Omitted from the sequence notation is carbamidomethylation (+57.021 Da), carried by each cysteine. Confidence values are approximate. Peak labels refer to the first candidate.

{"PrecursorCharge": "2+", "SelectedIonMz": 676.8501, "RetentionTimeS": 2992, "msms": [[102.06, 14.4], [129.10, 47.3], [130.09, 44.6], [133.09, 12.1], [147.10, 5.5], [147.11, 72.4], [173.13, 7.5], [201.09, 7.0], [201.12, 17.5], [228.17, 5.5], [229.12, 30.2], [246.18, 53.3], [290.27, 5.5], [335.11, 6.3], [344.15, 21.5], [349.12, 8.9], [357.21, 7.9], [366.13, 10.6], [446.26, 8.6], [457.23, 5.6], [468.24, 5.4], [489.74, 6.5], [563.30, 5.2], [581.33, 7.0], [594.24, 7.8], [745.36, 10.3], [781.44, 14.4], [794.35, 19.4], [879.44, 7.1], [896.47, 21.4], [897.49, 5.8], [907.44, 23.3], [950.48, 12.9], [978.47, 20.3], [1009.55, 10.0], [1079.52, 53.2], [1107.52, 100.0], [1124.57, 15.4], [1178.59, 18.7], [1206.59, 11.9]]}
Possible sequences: not identified

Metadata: Proteolytic enzyme: trypsin. The measurements used Q Exactive HF as the mass spectrometer and HCD for fragmentation.